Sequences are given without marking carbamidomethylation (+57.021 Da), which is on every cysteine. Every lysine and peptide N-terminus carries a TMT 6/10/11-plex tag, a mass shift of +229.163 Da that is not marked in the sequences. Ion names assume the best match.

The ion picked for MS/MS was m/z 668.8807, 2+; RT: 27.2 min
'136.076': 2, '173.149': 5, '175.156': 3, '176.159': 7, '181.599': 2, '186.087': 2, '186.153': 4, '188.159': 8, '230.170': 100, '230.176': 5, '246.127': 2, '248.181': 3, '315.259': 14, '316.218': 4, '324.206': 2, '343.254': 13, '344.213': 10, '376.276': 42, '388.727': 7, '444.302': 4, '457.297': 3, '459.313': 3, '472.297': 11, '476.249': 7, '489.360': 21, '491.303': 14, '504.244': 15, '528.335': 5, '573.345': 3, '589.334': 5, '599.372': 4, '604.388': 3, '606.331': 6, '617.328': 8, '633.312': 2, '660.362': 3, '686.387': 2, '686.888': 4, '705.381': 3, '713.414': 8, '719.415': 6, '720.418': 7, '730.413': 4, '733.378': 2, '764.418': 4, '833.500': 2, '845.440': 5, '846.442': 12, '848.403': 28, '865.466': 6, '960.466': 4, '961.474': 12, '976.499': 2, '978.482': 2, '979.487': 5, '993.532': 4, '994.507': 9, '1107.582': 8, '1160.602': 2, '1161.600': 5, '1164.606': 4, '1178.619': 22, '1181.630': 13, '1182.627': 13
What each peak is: 376.276 is y1 +K; 489.360 is y2 +I; 604.388 is y3 +D; 764.418 is y4 +C; 865.466 is y5 +T; 994.507 is y6 +E; 343.254 is b1 +I; 472.297 is b2 +E; 573.345 is b3 +T; 733.378 is b4 +C; 848.403 is b5 +D; 976.499 is y6-H2O; 315.259 is a1; 444.302 is a2; 705.381 is a4; 660.362 is p-NH3(2+); 230.170 is tag ion
Best hit: IETCDIK
Probability: 99%
PTMs: only the fixed ones
Molecular formula: C52[13C]8H103N11[15N]2O18S
Calculated mass: 1335.7474 Da
Precursor error: -0.4 ppm
Share of listed intensity explained: 49%
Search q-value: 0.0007
Organism: Rattus norvegicus
Residues whose order the peaks leave open: none

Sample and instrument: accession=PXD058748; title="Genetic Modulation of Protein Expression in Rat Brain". Source organism: Rattus norvegicus. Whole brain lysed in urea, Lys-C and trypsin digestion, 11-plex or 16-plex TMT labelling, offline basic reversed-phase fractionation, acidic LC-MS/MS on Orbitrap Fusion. Conditions of this sample: material: whole brain. The protease used was trypsin. Acquisition details: instrument Orbitrap Fusion, fragmentation HCD.